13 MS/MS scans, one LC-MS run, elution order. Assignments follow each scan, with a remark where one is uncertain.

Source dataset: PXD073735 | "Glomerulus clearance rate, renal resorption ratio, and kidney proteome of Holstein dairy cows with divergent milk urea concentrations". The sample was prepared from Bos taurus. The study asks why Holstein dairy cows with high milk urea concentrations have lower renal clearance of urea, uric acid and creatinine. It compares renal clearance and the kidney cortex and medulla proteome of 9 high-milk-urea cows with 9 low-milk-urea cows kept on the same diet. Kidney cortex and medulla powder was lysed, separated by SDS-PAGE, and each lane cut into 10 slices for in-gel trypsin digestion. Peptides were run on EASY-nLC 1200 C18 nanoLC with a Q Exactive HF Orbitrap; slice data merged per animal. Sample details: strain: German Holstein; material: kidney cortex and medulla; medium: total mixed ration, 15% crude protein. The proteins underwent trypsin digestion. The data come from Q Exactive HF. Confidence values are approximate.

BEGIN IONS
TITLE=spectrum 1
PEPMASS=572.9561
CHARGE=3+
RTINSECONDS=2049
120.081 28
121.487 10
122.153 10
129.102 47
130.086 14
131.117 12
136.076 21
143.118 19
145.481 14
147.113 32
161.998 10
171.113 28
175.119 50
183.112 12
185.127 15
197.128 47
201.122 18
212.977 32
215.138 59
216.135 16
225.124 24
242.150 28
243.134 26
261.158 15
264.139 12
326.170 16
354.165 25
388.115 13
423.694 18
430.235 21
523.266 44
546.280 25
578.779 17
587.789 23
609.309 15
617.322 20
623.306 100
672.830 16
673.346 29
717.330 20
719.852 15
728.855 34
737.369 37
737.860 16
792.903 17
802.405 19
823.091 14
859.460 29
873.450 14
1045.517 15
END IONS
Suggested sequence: ELEVAEGEGGKAELER selected as M+1 - 99%
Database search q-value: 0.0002 | Protein: Hsp90 co-chaperone Cdc37 (CDC37, Q5EAC6) | Residues: 70-85
Identified fragments:
623.31	y12 2+
215.14	a2
175.12	y1
523.27	y10 2+
737.37	y14 2+
728.86	y14-NH3 2+
859.46	y8
171.11	int VA
243.13	b2
354.17	b3-H2O
546.28	y4
225.12	b2-H2O
587.79	y11 2+
430.24	y8 2+
617.32	y5
143.12	int VA-CO
578.78	y11-H2O 2+
672.83	y13 2+
1045.52	y10

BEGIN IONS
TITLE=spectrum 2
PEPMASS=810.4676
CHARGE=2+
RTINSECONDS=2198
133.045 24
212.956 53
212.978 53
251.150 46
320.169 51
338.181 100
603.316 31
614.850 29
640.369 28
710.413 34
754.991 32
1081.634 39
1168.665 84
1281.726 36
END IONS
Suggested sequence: VTHLSTLQVGSLHVK selected as M+1 - 90%
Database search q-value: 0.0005 | Protein: Hydroxyacylglutathione hydrolase, mitochondrial (HAGH, Q3B7M2) | Residues: 137-151
Identified fragments:
338.18	b3
1168.67	y11
320.17	b3-H2O
251.15	int HL
1081.63	y10
640.37	y6

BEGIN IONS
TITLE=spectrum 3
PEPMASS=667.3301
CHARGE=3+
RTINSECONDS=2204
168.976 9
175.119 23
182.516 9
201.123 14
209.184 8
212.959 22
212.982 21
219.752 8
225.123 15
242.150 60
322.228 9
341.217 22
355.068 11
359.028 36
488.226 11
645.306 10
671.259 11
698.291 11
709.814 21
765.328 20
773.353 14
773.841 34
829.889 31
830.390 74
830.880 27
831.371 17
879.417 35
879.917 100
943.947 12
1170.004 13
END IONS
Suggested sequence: IQVLQQ[+0.9840]QADDAEERAER - 45% / IQVLQQQ[+0.9840]ADDAEERAER - 40% / other - 15%
The peaks do not settle the modification site.
Identified fragments (top candidate):
879.92	y15 2+
830.39	y14 2+
242.15	b2
773.84	y13 2+
175.12	y1
341.22	b3
709.81	y12 2+
765.33	y13-NH3 2+
225.12	b2-NH3
943.95	y16 2+
488.23	y8 2+

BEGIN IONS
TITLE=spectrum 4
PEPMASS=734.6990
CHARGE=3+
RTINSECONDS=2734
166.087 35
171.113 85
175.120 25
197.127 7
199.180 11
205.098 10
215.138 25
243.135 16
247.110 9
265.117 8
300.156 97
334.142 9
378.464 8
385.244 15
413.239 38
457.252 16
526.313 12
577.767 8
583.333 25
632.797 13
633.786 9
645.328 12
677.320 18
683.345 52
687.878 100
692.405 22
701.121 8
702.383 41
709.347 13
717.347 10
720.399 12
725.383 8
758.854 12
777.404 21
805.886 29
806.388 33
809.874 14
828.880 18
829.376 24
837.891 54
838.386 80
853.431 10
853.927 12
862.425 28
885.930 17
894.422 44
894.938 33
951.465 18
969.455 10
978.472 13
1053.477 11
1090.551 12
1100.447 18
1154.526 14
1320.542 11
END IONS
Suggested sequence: GLEIIGTYAQTEM[+15.9949]GHGTHLR selected as M+2 - 99%
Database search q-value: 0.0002 | Protein: Peroxisomal acyl-coenzyme A oxidase 1 (ACOX1, Q3SZP5) | Residues: 129-148
Identified fragments:
300.16	b3
171.11	b2
838.39	b16 2+ iso1
837.89	b16 2+
894.42	y16 2+
702.38	y6-H2O
413.24	b4
862.43	y16-CH4SO 2+
175.12	y1
215.14	int LE-CO
583.33	y5
829.38	b16-NH3 2+
777.40	y7
677.32	y12 2+
828.88	b16-H2O 2+
885.93	y16-NH3 2+
243.14	int LE
385.24	a4
1154.53	y10
632.80	y11-H2O 2+
526.31	y4
720.40	y6
758.85	y13 2+
1053.48	y9
247.11	int TY-H2O
577.77	y10 2+
265.12	int TY

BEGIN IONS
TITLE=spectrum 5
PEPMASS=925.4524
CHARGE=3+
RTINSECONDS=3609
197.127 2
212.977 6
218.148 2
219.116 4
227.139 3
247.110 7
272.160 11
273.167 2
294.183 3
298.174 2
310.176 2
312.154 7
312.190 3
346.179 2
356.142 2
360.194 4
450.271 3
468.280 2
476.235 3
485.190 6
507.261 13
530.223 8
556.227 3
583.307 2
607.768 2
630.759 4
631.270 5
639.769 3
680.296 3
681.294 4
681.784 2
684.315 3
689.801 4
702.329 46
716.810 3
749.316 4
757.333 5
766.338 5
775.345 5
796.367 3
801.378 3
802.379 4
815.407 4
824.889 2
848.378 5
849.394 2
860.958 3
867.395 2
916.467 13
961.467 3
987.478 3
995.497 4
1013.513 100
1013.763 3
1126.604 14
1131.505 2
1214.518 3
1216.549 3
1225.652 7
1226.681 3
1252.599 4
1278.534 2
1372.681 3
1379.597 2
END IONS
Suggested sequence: unassigned

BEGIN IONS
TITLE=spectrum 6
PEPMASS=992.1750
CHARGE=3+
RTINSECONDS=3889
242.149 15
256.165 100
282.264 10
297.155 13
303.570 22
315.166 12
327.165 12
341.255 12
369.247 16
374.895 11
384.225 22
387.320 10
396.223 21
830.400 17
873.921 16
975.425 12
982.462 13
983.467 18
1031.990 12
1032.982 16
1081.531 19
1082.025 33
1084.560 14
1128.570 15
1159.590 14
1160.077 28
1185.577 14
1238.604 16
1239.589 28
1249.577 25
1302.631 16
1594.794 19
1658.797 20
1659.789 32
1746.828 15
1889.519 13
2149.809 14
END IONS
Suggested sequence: IAALQSAGVVVSMSPAQLGTTM[+15.9949]YKEFEK selected as M+2 - 90%
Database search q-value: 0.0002 | Protein: Succinate--CoA ligase [ADP/GDP-forming] subunit alpha, mitochondrial (SUCLG1, Q58DR8) | Residues: 315-342
Identified fragments:
256.17	b3
1082.03	y19 2+ iso1
1659.79	y14 iso1
1249.58	y10
384.23	int AALQ
1658.80	y14
1081.53	y19 2+
1302.63	y24 2+
369.25	b4
1238.60	y23 2+
1185.58	y10-CH4SO
1159.59	y21 2+
982.46	y17 2+
297.16	int PAQ
1031.99	y18 2+
341.26	a4
315.17	int SAGV

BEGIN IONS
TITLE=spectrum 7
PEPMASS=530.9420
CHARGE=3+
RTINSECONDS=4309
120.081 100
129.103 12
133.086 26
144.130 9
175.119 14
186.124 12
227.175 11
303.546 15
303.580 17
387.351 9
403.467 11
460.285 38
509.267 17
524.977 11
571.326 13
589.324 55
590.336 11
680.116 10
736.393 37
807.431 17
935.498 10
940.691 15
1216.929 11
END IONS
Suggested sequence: EAINVEQAFQ[+0.9840]TIAR - 90%
Mass error: -0.5 ppm | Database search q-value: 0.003 | Protein: Ras-related protein Rab-7a (RAB7A, A0ABI0P1G2) | Residues: 198-211
Identified fragments:
120.08	imm. F
589.32	y5
460.29	y4
736.39	y6
807.43	y7
509.27	b5-H2O
175.12	y1
571.33	y5-H2O
935.50	y8

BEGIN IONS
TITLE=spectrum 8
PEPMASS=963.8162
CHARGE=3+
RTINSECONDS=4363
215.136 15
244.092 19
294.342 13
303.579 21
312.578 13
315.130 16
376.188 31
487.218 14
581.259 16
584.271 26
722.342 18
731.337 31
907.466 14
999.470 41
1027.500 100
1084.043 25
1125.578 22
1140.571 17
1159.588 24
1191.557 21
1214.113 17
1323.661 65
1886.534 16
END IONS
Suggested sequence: FAQDFLIGPDGEKFPTC[+71.0371]GAYTALEVK selected as M+1 - 60% / other - 40%
Identified fragments:
1027.50	y19 2+
1323.66	y12
376.19	int DFL
1084.04	y20 2+
1125.58	y10
244.09	int QD
722.34	b6
1140.57	y21 2+
1214.11	y22 2+
315.13	int AQD

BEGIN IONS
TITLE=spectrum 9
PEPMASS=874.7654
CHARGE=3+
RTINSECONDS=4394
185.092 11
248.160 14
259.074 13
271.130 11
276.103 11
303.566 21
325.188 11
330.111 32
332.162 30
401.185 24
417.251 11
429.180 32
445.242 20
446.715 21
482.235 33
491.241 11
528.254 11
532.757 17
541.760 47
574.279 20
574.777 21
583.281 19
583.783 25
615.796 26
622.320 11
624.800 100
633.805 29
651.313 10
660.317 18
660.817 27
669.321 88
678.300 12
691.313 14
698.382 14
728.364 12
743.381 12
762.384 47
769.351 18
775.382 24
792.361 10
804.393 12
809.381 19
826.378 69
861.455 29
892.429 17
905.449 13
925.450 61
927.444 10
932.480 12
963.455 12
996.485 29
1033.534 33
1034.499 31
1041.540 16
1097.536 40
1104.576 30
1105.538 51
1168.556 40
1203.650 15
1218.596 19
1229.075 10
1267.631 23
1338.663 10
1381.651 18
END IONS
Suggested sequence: QM[+15.9949]AVSYITATTTAVATAVGMNM[+31.9898]LTK - 25% / QM[+15.9949]AVSYITATTTAVATAVGM[+31.9898]NMLTK - 10% / other - 65%
The peaks do not settle the modification site.
Identified fragments (top candidate):
826.38	y7
925.45	y8
762.38	y15-NH3 2+
1097.54	y10
1168.56	y11
330.11	b3-NH3
429.18	b4-NH3
996.49	y9
1267.63	y12
809.38	b7
769.35	y6
892.43	b8-H2O
248.16	y2
259.07	b2-NH3
678.30	b6-H2O
963.46	b9-H2O
276.10	b2
792.36	b7-NH3
1338.66	y13

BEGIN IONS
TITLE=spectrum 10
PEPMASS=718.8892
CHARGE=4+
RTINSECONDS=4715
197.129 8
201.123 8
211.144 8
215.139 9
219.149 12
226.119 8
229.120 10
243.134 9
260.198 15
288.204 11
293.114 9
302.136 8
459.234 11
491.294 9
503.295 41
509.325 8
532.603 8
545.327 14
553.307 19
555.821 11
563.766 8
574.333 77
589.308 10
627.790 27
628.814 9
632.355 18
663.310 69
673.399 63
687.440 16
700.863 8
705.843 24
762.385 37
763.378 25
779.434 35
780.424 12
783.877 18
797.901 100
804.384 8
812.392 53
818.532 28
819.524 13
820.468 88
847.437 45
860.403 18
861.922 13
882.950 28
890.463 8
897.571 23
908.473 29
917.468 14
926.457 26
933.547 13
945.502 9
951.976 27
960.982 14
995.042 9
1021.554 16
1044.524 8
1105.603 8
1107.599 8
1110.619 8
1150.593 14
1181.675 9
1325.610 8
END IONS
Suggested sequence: GHPLTETERNQFLAVASSLFVASQLR selected as M+1 - 90%
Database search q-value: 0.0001 | Protein: Propionyl-CoA carboxylase alpha chain, mitochondrial (PCCA, A0A3Q1LYL5) | Residues: 514-539
Identified fragments:
797.90	b14 2+
820.47	y7
574.33	y5
673.40	y6
847.44	b15 2+
503.30	y4
762.39	b13 2+
882.95	b16 2+
926.46	b17 2+
705.84	b12 2+
960.98	b18-H2O 2+
917.47	b17-H2O 2+
933.55	y8
288.20	y2
215.14	int LT
995.04	y18-H2O 2+
201.12	int SL
1107.60	y10
211.14	int PL
197.13	int LT-H2O

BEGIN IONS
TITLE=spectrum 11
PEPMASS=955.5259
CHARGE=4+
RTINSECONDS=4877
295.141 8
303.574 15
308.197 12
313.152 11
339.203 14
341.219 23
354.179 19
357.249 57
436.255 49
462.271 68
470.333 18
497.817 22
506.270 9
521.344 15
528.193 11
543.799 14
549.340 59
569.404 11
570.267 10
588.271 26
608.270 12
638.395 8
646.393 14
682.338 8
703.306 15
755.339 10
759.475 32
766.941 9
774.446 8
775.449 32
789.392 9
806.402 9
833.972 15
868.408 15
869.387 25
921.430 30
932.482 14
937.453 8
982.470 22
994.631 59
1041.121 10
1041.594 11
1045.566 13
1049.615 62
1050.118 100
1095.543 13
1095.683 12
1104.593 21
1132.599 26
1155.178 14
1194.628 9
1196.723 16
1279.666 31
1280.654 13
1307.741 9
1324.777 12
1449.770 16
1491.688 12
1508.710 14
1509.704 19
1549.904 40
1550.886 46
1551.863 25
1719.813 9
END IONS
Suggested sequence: LSSSFGNLDPFGTGQPLPPLQIPQQTTPQSIVLPLK selected as M+3 - 85% / other - 15%
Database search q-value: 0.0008 | Protein: Protein transport protein Sec31A (SEC31A, A0AAA9SZZ0) | Residues: 349-384
Identified fragments:
1050.12	y19 2+ iso1
1049.62	y19 2+
549.34	int PPLQI
994.63	y9
357.25	y3
436.26	int QPLP
1549.90	y14
775.45	y14 2+
921.43	b9
497.82	y9 2+
354.18	int PQQ
1509.70	b15 iso1
470.33	y4
1196.72	y11
339.20	int QPL
646.39	int PLPPLQ
1508.71	b15
1324.78	y12
1095.68	y10
308.20	int PLP
313.15	int PQS
569.40	y5
806.40	b8
766.94	y14-NH3 2+
295.14	int PQS-H2O

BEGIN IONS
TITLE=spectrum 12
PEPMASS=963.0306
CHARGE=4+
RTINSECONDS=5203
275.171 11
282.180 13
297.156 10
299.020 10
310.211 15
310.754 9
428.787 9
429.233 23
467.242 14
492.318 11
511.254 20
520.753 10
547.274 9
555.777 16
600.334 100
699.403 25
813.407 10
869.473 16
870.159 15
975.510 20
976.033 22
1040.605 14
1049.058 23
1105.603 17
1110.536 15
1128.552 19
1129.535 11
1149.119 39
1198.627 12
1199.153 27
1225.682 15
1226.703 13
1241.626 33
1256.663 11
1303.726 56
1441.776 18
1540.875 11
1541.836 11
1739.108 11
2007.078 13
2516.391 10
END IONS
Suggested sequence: VTVEPQASGTSALPLVSLFFYVVTDGKEVLVPEVGAK selected as M+2 - 90%
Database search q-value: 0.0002 | Protein: Mannosyl-oligosaccharide glucosidase (MOGS, A0A3Q1M9D9) | Residues: 188-224
Identified fragments:
600.33	y6
1303.73	y24 2+
1149.12	y21 2+
1241.63	b13
699.40	y7
1049.06	y19 2+
429.23	b4
1128.55	b12
1441.78	y14
1105.60	y20 2+
869.47	y24 3+
1110.54	b12-H2O
310.21	int PLV
1040.61	y10
282.18	b3-H2O
275.17	y3
1540.88	y15
297.16	int PQA

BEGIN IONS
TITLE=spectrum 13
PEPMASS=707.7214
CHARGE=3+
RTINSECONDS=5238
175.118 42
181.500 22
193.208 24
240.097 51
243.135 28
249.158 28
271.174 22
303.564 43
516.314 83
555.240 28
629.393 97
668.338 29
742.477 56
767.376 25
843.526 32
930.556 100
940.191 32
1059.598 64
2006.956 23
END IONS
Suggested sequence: EQLDSLVYLESTILEVLR selected as M+1 - 90%
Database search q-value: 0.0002 | Protein: 25/26-hydroxycholesterol 7alpha-hydroxylase (CYP7B1, E1BAX6) | Residues: 348-365
Identified fragments:
930.56	y8
629.39	y5
516.31	y4
1059.60	y9
742.48	y6
240.10	b2-H2O
175.12	y1
843.53	y7
555.24	b5-H2O
243.14	int LE
271.17	y2-NH3